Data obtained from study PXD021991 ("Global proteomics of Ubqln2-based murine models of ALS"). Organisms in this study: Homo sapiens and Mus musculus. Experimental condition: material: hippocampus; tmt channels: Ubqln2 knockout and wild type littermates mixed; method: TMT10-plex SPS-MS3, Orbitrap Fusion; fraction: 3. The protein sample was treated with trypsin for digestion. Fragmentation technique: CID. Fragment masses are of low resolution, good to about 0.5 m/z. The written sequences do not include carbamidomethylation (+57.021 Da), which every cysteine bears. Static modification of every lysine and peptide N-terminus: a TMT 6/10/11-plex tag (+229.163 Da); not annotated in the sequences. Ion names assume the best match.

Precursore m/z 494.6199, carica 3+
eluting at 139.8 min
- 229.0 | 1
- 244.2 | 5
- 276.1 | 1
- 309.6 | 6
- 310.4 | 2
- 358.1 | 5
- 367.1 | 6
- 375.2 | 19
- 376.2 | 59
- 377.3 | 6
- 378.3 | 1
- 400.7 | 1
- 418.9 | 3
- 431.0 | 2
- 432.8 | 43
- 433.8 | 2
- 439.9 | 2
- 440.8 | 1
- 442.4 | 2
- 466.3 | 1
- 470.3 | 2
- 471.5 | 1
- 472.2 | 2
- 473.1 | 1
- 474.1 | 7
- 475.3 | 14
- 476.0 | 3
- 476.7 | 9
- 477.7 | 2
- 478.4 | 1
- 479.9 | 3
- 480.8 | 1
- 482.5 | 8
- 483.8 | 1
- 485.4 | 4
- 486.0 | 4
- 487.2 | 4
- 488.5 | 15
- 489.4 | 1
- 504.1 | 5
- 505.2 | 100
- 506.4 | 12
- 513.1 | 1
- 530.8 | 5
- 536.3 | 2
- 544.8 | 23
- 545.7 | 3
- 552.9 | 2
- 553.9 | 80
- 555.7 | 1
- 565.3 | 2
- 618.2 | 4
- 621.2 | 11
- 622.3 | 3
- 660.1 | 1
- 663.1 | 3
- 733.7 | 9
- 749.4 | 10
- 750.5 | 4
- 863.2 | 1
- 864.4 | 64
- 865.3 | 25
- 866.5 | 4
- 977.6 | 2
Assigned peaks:
376.2	y1
505.2	y2
618.2	y3
309.6	y3(2+)
367.1	y4(2+)
474.1	b2
621.2	b3
749.4	b4
375.2	b4(2+)
864.4	b5
432.8	b5(2+)
977.6	b6
553.9	b7(2+)
487.2	y2-H2O
544.8	b7-H2O(2+)
377.3	y1 isotope
506.4	y2 isotope
622.3	b3 isotope
750.5	b4 isotope
865.3	b5 isotope
Candidate peptides:
1) MLFQDLEK: firm
PTMs: only the fixed ones; Formula: C62[13C]8H114N12[15N]2O18S; Monoisotopic mass: 1480.8365 Da; Mass error: +0.9 ppm; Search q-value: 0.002